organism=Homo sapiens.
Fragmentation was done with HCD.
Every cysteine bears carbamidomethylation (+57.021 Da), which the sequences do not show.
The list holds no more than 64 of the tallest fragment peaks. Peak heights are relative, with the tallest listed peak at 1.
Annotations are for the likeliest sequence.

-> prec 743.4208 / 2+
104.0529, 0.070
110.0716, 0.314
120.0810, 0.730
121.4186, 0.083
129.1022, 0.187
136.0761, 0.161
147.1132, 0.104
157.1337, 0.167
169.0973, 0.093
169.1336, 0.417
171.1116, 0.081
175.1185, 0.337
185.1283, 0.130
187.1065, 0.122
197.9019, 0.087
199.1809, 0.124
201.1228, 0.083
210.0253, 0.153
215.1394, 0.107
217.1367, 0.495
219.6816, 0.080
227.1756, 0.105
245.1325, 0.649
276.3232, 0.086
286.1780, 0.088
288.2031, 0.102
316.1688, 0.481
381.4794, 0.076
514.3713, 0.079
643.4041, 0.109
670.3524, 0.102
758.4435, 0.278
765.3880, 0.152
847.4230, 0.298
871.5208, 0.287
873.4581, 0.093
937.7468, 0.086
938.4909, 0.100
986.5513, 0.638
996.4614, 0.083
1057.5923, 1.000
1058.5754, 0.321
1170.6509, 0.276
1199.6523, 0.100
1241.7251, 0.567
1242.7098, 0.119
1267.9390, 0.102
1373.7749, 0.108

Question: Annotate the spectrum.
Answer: 1057.5923 [y(9)]; 245.1325 [b(2)]; 986.5513 [y(8)]; 1241.7251 [y(11)]; 217.1367 [a(2)]; 316.1688 [b(3)]; 175.1185 [y(1)]; 871.5208 [y(7)]; 758.4435 [y(6)]; 1170.6509 [y(10)]; 157.1337 [int AL-CO]; 185.1283 [int AL]; 199.1809 [int LL-CO]; 643.4041 [y(5)]; 227.1756 [int LL]; 288.2031 [y(2)]; 514.3713 [y(4)]; 104.0529 [immonium M]

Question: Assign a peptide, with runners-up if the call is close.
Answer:
1) LMALADLDELLIR (almost certain, 99%)

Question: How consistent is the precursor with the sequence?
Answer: We calculate m/z 743.4209, so the error is -0.1 ppm.

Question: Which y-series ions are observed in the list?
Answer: y1, y2, y4, y5, y6, y7, y8, y9, y10 and y11.

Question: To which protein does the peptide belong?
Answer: Basement membrane-specific heparan sulfate proteoglycan core protein (HSPG2, P98160), residues 1482 to 1494.

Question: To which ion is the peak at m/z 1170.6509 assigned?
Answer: m/z 1170.6509 is due to y(10), that is, the last 10 residues (LADLDELLIR), charge 1+.